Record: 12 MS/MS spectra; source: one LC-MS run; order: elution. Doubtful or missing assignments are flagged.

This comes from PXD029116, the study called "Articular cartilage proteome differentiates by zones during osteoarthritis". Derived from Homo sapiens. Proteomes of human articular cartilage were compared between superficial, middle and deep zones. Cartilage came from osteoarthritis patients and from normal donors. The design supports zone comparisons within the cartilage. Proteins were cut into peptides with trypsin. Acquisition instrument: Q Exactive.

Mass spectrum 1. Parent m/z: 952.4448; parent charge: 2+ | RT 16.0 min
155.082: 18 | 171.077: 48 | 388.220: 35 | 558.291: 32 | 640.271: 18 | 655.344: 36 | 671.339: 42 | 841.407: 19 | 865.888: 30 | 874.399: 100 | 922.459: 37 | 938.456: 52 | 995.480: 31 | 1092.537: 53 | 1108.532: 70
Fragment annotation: y4 (388.22), y6 (558.29), y7 (671.34), y9 (841.41), y10 (938.46), y11 (995.48), y12 (1108.53), y19(2+) (874.40), y19-NH3(2+) (865.89), internal GP (155.08), internal P[Oxidation]G (171.08)
Suggested sequence: VGPP[Oxidation]GSNGNP[Oxidation]GPP[Oxidation]GP[Oxidation]P[Oxidation]GPSGK, very low
Neutral mass: 1902.875 Da

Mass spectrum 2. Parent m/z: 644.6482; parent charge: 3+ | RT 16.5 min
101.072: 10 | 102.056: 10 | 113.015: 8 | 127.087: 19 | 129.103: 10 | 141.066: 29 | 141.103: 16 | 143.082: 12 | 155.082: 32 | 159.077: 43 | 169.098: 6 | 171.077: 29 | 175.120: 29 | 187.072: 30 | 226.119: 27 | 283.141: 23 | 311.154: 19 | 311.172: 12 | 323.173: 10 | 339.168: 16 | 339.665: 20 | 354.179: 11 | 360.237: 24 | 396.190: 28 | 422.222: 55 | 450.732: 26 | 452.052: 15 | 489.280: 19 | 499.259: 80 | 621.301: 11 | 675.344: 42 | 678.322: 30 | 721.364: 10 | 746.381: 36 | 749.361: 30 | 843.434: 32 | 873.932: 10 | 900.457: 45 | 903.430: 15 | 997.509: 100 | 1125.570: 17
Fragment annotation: y1 (175.12), y3 (360.24), y4 (489.28), y6 (675.34), y7 (746.38), y8 (843.43), y8(2+) (422.22), y9 (900.46), y9(2+) (450.73), y10 (997.51), y10(2+) (499.26), y12 (1125.57), b2 (187.07), a2 (159.08), internal GP-CO (127.09), internal PA-CO (141.10), internal P[Oxidation]G-CO (143.08), internal GP (155.08), internal PA (169.10), internal P[Oxidation]G (171.08), internal PQ (226.12), internal GPQ (283.14), internal PAGP (323.17), internal P[Oxidation]GPA (339.17), internal AGPQ (354.18), internal P[Oxidation]GPAG (396.19), Q immonium (101.07), E immonium (102.06)
Suggested sequence: GEP[Oxidation]GPAGPQGAPGPAGEEGKR, medium
Neutral mass: 1930.923 Da

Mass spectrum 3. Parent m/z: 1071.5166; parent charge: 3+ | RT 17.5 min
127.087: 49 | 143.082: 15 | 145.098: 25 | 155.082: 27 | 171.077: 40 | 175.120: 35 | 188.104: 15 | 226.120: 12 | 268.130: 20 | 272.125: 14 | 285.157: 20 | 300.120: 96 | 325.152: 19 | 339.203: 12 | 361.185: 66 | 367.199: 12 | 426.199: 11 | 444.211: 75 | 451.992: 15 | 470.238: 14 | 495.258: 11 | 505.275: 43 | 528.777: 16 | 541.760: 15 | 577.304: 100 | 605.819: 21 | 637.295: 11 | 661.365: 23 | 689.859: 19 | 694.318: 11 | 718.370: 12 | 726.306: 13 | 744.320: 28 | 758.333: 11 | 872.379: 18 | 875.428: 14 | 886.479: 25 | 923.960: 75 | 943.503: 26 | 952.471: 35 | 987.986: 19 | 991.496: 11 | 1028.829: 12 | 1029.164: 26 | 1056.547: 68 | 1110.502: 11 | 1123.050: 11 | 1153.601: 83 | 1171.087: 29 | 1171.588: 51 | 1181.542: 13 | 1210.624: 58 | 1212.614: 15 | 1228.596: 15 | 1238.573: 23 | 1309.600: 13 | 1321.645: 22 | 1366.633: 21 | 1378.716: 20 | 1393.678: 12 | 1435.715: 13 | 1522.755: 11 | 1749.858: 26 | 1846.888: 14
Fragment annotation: none made
Suggested sequence: unassigned
Neutral mass: 3211.528 Da

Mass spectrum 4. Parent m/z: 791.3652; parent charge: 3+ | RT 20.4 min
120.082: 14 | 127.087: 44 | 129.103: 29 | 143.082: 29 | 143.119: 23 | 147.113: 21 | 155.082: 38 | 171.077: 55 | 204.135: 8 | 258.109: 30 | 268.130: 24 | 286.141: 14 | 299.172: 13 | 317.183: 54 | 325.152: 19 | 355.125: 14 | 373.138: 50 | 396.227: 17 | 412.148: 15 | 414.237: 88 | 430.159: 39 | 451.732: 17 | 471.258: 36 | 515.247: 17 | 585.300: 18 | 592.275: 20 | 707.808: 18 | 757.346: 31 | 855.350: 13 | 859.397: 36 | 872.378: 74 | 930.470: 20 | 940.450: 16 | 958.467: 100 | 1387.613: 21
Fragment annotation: y1 (147.11), y2 (204.14), y3 (317.18), y4 (414.24), y5 (471.26), y6 (585.30), y8 (757.35), y9 (872.38), y15(2+) (707.81), b2 (155.08), b3 (268.13), b4 (325.15), b7 (592.28), b10 (859.40), b11 (958.47), b16 (1387.61), y1-H2O (129.10), y3-H2O (299.17), y4-H2O (396.23), y9-NH3 (855.35), b11-H2O (940.45), a2 (127.09), a11 (930.47), internal P[Oxidation]G-CO (143.08), internal P[Oxidation]G (171.08), internal P[Oxidation]GS (258.11), internal DGI (286.14), internal P[Oxidation]GSD (373.14), internal P[Oxidation]GSDG (430.16)
Suggested sequence: GPP[Oxidation]GPP[Oxidation]GPP[Oxidation]GVP[Oxidation]GSDGIDGDNGPP[Oxidation]GK, low
Neutral mass: 2371.074 Da

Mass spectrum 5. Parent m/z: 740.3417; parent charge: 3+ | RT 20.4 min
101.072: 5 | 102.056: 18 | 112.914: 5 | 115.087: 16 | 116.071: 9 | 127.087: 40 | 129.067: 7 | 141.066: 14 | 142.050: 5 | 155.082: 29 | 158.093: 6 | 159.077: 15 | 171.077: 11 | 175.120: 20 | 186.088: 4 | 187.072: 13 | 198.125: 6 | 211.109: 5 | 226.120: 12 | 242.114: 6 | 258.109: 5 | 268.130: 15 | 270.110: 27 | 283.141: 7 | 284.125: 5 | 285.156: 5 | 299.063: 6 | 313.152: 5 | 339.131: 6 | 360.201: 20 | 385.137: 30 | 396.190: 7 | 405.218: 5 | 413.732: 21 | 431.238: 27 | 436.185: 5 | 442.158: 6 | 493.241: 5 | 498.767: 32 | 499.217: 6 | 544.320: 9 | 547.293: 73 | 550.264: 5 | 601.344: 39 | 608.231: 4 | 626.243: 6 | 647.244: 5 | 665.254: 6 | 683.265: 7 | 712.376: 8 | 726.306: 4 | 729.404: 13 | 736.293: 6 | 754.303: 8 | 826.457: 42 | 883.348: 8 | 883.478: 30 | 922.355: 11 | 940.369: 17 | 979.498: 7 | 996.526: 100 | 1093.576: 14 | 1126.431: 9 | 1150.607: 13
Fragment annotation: y1 (175.12), y3 (360.20), y4 (431.24), y5 (544.32), y6 (601.34), y7 (729.40), y8 (826.46), y8(2+) (413.73), y9 (883.48), y10 (996.53), y10(2+) (498.77), y11 (1093.58), y11(2+) (547.29), y12 (1150.61), b2 (187.07), b3 (284.13), b11 (940.37), b13 (1126.43), y1-NH3 (158.09), y7-NH3 (712.38), y8-NH3(2+) (405.22), y10-NH3 (979.50), b11-H2O (922.36), a2 (159.08), internal PG-CO (127.09), internal GA (129.07), internal PG (155.08), internal P[Oxidation]G (171.08), internal QG (186.09), internal PQ-CO (198.13), internal PP[Oxidation] (211.11), internal PQ (226.12), internal GPS (242.11), internal GAE (258.11), internal GPP[Oxidation] (268.13), internal PGD (270.11), internal GPQ (283.14), internal PSGA (313.15), internal PGDD (385.14), internal P[Oxidation]GPQ (396.19), internal PGDDG (442.16), internal PP[Oxidation]GPQ (493.24), internal PSGAEG (499.22), internal PP[Oxidation]GPQG (550.26), Q immonium (101.07), E immonium (102.06)
Suggested sequence: GEPGDDGPSGAEGPP[Oxidation]GPQGLAGQR, fairly high
Modifications: oxidation on P15
Backbone bonds with an ion: 14 of 23
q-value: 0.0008
Taxon: Homo sapiens
Neutral mass: 2218.003 Da
Order taken from the database: G1-E2, G4-A11, G22-Q23

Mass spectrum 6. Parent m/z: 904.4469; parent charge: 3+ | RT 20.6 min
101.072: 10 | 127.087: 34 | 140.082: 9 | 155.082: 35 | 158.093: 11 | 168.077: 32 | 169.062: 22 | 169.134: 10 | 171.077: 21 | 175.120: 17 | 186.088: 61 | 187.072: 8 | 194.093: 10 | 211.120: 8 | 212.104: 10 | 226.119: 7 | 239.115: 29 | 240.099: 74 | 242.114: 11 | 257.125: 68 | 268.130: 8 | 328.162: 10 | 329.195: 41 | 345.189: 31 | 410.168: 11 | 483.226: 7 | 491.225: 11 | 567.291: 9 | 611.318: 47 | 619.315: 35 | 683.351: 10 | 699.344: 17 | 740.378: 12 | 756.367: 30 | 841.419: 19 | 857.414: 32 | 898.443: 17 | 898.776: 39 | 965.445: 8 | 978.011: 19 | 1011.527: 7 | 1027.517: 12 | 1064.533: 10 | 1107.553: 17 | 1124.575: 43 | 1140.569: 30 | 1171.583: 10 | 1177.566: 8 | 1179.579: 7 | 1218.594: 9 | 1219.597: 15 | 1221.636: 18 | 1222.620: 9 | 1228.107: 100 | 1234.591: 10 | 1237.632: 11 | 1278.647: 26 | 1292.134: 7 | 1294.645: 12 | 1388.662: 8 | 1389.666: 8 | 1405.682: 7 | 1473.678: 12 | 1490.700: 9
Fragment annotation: y1 (175.12), y3 (345.19), y7 (699.34), y8 (756.37), y9 (857.41), y11 (1027.52), y12 (1124.58), y13 (1221.64), y13(2+) (611.32), y14 (1278.65), y21(2+) (978.01), y24(2+) (1107.55), y26(2+) (1171.58), y27(2+) (1228.11), y29(2+) (1292.13), b2 (186.09), b3 (257.13), b17 (1490.70), y3-NH3 (328.16), y27-NH3(2+) (1219.60), b2-H2O (168.08), b2-NH3 (169.06), b3-H2O (239.12), b3-NH3 (240.10), b5-NH3 (410.17), b17-NH3 (1473.68), a1 (101.07), a2 (158.09), p-H2O(3+) (898.44), p-NH3(3+) (898.78), internal GP-CO (127.09), internal GP (155.08), internal P[Oxidation]G (171.08), internal GE (187.07), internal GPA (226.12), internal GAP[Oxidation] (242.11), internal GPP[Oxidation] (268.13)
Suggested sequence: QGAP[Oxidation]GASGDRGPP[Oxidation]GPVGPPGLTGPAGEP[Oxidation]GR, medium
Neutral mass: 2710.319 Da

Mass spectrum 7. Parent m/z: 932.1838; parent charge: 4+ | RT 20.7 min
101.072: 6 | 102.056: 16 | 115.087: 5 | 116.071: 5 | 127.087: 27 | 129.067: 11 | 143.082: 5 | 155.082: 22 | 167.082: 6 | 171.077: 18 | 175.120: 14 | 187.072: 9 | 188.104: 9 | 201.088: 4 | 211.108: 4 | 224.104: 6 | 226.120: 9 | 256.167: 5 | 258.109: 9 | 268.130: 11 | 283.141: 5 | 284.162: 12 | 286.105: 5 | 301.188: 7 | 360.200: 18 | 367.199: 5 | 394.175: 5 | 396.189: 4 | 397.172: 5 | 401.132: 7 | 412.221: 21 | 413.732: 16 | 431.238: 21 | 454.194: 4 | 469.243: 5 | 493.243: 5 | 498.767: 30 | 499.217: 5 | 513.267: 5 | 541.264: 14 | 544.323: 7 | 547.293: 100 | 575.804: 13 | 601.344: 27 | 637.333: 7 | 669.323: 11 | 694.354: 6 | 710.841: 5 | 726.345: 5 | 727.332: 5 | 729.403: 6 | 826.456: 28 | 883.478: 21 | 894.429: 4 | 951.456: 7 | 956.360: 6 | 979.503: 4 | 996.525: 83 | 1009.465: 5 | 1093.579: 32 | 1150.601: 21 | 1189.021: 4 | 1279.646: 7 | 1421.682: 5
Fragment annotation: y1 (175.12), y3 (360.20), y4 (431.24), y5 (544.32), y6 (601.34), y7 (729.40), y8 (826.46), y8(2+) (413.73), y9 (883.48), y10 (996.53), y10(2+) (498.77), y11 (1093.58), y11(2+) (547.29), y12 (1150.60), y12(2+) (575.80), y13 (1279.65), b2 (129.07), b3 (258.11), b6 (541.26), b7 (669.32), b8 (726.35), b10 (894.43), b11 (951.46), y10-NH3 (979.50), a2 (101.07), a6 (513.27), internal GP-CO (127.09), internal P[Oxidation]G-CO (143.08), internal GP (155.08), internal P[Oxidation]G (171.08), internal GE (187.07), internal AE (201.09), internal PP[Oxidation] (211.11), internal PQ (226.12), internal GPP[Oxidation] (268.13), internal QGP (283.14), internal P[Oxidation]GL (284.16), internal P[Oxidation]GD (286.11), internal P[Oxidation]GPQ (396.19), internal EGPP[Oxidation] (397.17), internal P[Oxidation]GDD (401.13), internal P[Oxidation]GLQ (412.22), internal P[Oxidation]GLQG (469.24), internal PP[Oxidation]GPQ (493.24), internal PSGAEG (499.22), E immonium (102.06)
Suggested sequence: AGEP[Oxidation]GLQGPAGP[Oxidation]P[Oxidation]GEKGEP[Oxidation]GDDGPSGAEGPP[Oxidation]GPQGLAGQR, very low or AGEP[Oxidation]GLQGPAGPP[Oxidation]GEKGEP[Oxidation]GDDGP[Oxidation]SGAEGPP[Oxidation]GPQGLAGQR, very low
Neutral mass: 3724.706 Da

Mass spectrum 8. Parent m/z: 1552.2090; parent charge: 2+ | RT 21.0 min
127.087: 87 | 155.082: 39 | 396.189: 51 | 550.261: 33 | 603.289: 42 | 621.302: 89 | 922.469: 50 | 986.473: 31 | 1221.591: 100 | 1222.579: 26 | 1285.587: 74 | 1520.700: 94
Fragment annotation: y10 (986.47), y13 (1285.59), b2 (155.08), b7 (550.26), b8 (621.30), y13-CH4SO (1221.59), y16-CH4SO (1520.70), b8-H2O (603.29), a2 (127.09), internal P[Oxidation]GPQ (396.19)
Suggested sequence: GPP[Oxidation]GPAGAP[Oxidation]GPQGFQGNP[Oxidation]GEP[Oxidation]GEP[Oxidation]GVSGPM[Oxidation]GPR, very low
Neutral mass: 3102.403 Da

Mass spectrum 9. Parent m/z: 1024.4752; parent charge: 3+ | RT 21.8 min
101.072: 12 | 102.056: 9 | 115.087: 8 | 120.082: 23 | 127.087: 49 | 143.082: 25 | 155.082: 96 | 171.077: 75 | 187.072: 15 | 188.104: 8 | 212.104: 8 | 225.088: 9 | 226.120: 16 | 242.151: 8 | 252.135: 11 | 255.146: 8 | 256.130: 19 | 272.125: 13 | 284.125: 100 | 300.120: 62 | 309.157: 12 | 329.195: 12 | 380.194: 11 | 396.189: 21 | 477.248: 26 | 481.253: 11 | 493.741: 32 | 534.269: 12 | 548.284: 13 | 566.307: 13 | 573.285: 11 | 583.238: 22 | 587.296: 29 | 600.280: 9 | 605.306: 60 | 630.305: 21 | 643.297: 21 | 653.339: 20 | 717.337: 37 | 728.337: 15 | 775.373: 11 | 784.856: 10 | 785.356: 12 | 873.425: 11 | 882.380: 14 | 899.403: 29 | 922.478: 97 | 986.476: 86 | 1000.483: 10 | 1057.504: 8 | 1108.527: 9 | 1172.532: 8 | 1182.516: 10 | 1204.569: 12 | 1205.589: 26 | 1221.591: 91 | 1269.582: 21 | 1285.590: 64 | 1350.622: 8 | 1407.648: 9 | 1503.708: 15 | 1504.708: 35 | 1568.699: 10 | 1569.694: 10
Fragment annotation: y3 (329.20), y5 (573.29), y6 (630.31), y7 (717.34), y9 (873.43), y10 (986.48), y10(2+) (493.74), y12 (1172.53), y13 (1285.59), y13(2+) (643.30), y16 (1568.70), y16(2+) (784.86), y26(2+) (1269.58), b2 (155.08), b3 (252.14), b4 (309.16), b6 (477.25), b7 (534.27), b8 (605.31), b10 (775.37), b12 (1000.48), b13 (1057.50), b14 (1204.57), b17 (1503.71), y2-NH3 (255.15), y6-CH4SO (566.31), y7-CH4SO (653.34), y10-CH4SO (922.48), y13-CH4SO (1221.59), y15-CH4SO (1407.65), y16-CH4SO (1504.71), b8-H2O (587.30), a2 (127.09), internal P[Oxidation]G-CO (143.08), internal P[Oxidation]G (171.08), internal GE (187.07), internal NP (212.10), internal PQ (226.12), internal PGE (284.13), internal GEP[Oxidation] (300.12), internal PGPAG (380.19), internal P[Oxidation]GPQ (396.19), internal PGEP[Oxidation]GE (583.24), internal P[Oxidation]GPQGF (600.28), Q immonium (101.07), E immonium (102.06), F immonium (120.08), y16(2+) iso1 (785.36), y16 iso1 (1569.69)
Suggested sequence: GPPGPAGAP[Oxidation]GPQGFQGNPGEP[Oxidation]GEP[Oxidation]GVSGPM[Oxidation]GPR, medium
Neutral mass: 3070.404 Da

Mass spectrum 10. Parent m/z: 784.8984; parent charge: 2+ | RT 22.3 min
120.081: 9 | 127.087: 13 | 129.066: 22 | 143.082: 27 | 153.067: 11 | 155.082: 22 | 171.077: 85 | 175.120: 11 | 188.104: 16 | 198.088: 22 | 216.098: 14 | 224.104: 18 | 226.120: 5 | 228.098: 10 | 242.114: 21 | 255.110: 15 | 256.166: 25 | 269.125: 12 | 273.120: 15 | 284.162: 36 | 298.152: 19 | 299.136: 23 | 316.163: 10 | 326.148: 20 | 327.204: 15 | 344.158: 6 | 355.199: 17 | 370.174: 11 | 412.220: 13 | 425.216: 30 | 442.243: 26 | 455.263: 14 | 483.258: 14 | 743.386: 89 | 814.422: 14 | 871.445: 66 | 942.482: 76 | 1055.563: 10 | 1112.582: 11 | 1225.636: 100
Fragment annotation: y1 (175.12), y4 (442.24), y7 (743.39), y8 (814.42), y9 (871.45), y10 (942.48), y11 (1055.56), y12 (1112.58), y13 (1225.64), b3 (216.10), b4 (273.12), b5 (344.16), y4-NH3 (425.22), b3-H2O (198.09), b4-H2O (255.11), b5-H2O (326.15), a3 (188.10), a5 (316.16), internal PG-CO (127.09), internal AG (129.07), internal P[Oxidation]G-CO (143.08), internal PG (155.08), internal P[Oxidation]G (171.08), internal GAP (226.12), internal GAP[Oxidation] (242.11), internal P[Oxidation]GI (284.16), internal GAP[Oxidation]G (299.14), internal AP[Oxidation]GI (355.20), internal P[Oxidation]GIAG (412.22), internal P[Oxidation]GIAGA (483.26), F immonium (120.08)
Suggested sequence: GSAGAP[Oxidation]GIAGAPGFP[Oxidation]GPR, medium
Neutral mass: 1567.782 Da

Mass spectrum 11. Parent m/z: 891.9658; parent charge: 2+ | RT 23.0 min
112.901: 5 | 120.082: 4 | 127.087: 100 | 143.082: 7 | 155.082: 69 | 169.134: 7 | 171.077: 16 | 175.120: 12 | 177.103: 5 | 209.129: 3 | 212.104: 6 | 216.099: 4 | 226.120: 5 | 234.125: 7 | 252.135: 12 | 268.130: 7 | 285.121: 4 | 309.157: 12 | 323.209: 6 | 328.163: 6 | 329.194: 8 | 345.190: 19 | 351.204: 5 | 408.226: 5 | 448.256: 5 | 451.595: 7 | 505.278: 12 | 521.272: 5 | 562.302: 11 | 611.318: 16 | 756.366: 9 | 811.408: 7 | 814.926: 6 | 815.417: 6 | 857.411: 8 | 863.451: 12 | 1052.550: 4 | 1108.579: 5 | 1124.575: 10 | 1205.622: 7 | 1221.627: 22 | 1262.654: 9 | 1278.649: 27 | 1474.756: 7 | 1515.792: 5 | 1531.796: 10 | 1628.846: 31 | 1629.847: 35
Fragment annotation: y1 (175.12), y3 (345.19), y8 (756.37), y9 (857.41), y12 (1124.58), y13 (1221.63), y13(2+) (611.32), y14 (1278.65), y17 (1531.80), y18 (1628.85), y18(2+) (814.93), y19(2+) (863.45), b2 (155.08), b3 (252.14), b4 (309.16), b6 (505.28), b7 (562.30), y3-NH3 (328.16), b3-H2O (234.13), a2 (127.09), internal P[Oxidation]G-CO (143.08), internal P[Oxidation]G (171.08), internal GPA (226.12), internal PGPV (351.20), internal PGPVG (408.23), internal PPGPV (448.26), y18 iso1 (1629.85)
Suggested sequence: GPPGPVGPPGLTGPAGEP[Oxidation]GR, medium
Neutral mass: 1781.917 Da

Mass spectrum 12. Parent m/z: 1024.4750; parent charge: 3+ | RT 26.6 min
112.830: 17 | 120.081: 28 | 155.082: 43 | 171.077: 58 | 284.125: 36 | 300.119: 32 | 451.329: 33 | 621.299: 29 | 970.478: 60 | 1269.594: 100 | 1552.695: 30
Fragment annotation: y10 (970.48), y13 (1269.59), y16 (1552.70), b2 (155.08), b8 (621.30), internal P[Oxidation]G (171.08), internal PGE (284.13), internal GEP[Oxidation] (300.12), F immonium (120.08)
Suggested sequence: GPP[Oxidation]GPAGAP[Oxidation]GPQGFQGNPGEP[Oxidation]GEPGVSGPM[Oxidation]GPR, very low
Neutral mass: 3070.403 Da